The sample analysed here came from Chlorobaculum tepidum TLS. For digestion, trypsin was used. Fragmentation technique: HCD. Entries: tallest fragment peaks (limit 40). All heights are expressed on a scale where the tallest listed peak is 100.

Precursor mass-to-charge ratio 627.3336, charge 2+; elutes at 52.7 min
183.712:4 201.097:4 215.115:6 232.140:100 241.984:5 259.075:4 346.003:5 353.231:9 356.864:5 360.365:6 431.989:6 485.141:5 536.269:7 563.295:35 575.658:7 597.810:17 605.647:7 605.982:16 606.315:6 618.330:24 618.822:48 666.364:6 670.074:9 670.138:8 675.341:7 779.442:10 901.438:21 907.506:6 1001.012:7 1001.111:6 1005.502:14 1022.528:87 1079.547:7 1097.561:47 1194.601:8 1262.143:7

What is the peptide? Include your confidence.
#1 RPVPESLQDGR [99%]

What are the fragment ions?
{"y2-NH3+": 215.115, "y2+": 232.140, "b3+": 353.231, "prec-H2O++": 618.330, "prec-NH3++": 618.822, "b6+": 666.364, "y6+": 675.341, "b7+": 779.442, "y8+": 901.438, "b8+": 907.506, "b9-NH3+": 1005.502, "b9+": 1022.528, "b10+": 1079.547, "y10+": 1097.561}